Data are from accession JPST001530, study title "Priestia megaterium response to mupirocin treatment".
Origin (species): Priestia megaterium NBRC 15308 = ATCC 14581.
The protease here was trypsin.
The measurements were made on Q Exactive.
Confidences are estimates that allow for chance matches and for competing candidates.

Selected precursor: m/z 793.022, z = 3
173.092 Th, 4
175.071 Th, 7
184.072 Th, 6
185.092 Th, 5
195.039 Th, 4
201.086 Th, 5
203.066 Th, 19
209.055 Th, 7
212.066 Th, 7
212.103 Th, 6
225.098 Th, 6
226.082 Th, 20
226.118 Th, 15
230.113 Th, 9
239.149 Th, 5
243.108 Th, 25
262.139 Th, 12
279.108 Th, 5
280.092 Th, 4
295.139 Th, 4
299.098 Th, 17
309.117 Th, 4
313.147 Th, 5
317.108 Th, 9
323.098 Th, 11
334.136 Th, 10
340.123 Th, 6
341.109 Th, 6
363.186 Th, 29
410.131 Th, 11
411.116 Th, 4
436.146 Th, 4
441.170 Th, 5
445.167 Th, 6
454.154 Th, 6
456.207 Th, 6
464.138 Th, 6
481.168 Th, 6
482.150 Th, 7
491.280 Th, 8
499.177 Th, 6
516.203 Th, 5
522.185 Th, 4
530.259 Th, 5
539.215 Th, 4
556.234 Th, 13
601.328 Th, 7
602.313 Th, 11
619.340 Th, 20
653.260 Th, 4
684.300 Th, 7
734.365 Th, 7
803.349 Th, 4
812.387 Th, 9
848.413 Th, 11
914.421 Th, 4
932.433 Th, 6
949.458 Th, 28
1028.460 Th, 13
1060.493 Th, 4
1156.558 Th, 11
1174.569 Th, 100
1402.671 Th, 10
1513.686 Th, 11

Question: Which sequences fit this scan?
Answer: SDNQAETTQNNPQTNDQKTDK
Confidence: firm

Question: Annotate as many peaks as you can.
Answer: y10 = 1174.569; y3 = 363.186; y8 = 949.458; internal NQ = 243.108; y5 = 619.340; b2 = 203.066; b3-H2O = 299.098; internal PQ = 226.118; internal PQTND = 556.234; y2 = 262.139; y13-NH3 = 1513.686; y10-H2O = 1156.558; y5-NH3 = 602.313; y7 = 848.413; b3 = 317.108; internal TQ = 230.113; y4 = 491.280; a2 = 175.071; y5-H2O = 601.328; y6 = 734.365; b4 = 445.167; internal NP = 212.103; y8-NH3 = 932.433; b5-NH3 = 499.177; internal AE = 201.086; b5 = 516.203; y9-H2O++ = 530.259; y3-H2O++ = 173.092; y9-NH3 = 1060.493

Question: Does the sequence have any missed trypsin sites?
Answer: 1 skipped, after K18.